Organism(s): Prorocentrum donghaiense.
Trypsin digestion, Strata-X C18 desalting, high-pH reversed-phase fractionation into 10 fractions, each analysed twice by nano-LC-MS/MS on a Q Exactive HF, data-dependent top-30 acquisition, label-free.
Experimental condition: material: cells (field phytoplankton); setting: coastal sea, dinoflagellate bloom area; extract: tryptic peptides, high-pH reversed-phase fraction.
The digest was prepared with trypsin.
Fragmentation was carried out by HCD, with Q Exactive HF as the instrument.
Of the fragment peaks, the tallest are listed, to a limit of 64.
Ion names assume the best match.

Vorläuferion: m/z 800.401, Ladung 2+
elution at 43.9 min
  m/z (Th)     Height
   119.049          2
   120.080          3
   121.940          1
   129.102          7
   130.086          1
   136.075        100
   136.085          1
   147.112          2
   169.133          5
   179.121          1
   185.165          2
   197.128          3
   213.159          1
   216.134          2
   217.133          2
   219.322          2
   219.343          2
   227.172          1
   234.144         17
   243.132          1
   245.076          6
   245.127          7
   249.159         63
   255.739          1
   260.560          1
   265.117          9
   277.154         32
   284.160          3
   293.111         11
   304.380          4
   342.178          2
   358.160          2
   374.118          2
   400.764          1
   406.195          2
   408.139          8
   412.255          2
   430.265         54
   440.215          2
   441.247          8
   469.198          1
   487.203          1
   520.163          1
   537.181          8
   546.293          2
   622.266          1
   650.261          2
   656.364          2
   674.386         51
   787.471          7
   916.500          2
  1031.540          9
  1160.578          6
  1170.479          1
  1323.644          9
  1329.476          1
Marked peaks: y1 +K = 147.112, y2 +S = 234.144, y4 +PV = 430.265, y6 +PF = 674.386, y7 +L = 787.471, y9 +DE = 1031.540, y10 +E = 1160.578, y11 +Y = 1323.644, b2 +YL = 277.154, b3 +Y = 440.215, y1-H2O = 129.102, y1-NH3 = 130.086, y2-H2O = 216.134, y4-H2O = 412.255, a2 = 249.159, int(PV-CO) = 169.133, int(PV) = 197.128, int(PF-CO) = 217.133, int(EL) = 243.132, int(ED) = 245.076, int(PF) = 245.127, int(YE-CO) = 265.117, int(PVS) = 284.160, int(YE) = 293.111, int(PFP) = 342.178, int(DEL) = 358.160, int(EDE) = 374.118, int(LYE) = 406.195, int(YED) = 408.139, int(PFPV) = 441.247, int(EDEL) = 487.203, int(YEDE) = 537.181, imm. F = 120.080, imm. Y = 136.075
Interpretation: YLYEDELPFPVSK
Probability: 50%
Also possible: YLYEDEIPFPVSK 50%
Measured neutral mass: 1598.787 Da